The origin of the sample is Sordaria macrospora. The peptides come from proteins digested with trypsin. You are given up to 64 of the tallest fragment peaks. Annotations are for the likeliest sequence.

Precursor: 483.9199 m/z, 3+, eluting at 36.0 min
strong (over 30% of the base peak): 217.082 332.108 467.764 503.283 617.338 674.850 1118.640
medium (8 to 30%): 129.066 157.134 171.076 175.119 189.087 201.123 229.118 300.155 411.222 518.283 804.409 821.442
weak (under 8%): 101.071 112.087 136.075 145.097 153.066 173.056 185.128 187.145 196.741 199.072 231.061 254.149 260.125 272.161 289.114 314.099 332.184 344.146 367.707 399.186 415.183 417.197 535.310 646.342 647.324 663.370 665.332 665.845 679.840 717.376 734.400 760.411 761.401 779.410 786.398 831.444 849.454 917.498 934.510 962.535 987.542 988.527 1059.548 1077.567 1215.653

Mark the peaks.
y10 = 1118.640; y11++ = 617.338; y9++ = 503.283; b3 = 332.108; y8++ = 467.764; y12++ = 674.850; b2 = 217.082; y7-NH3 = 804.409; y7++ = 411.222; a2 = 189.087; y1 = 175.119; LA-CO internal = 157.134; DLA internal = 300.155; DL internal = 229.118; y4-NH3 = 518.283; IS internal = 201.123; y7 = 821.442; b3-H2O = 314.099; y11-H2O = 1215.653; y6-NH3 = 717.376; LA internal = 185.128; y8-NH3 = 917.498; y5-NH3 = 646.342; DDL internal = 344.146; DDLA internal = 415.183; immonium Q = 101.071; y6++ = 367.707; immonium R-NH3 = 112.087; y9-H2O = 987.542; y12-H2O++ = 665.845; b2-H2O = 199.072; DD internal = 231.061; y4 = 535.310; AIS internal = 272.161; y9-NH3 = 988.527; y5 = 663.370; AIS-H2O internal = 254.149; y6 = 734.400; y5++ = 332.184

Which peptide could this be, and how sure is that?
TDDLAISAQGFRR
P(correct): 99%

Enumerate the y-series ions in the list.
y1, y4, y5, y6, y7, y8, y9, y10, y11 and y12.

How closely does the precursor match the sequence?
The m/z calculates to 483.9197, so the error is +0.5 ppm.

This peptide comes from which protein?
V-SNARE coiled-coil homology domain-containing protein (SMACR_01257, A0A8S9A053), residues 65 to 77.

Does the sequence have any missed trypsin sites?
Yes; the enzyme missed 1, after R12.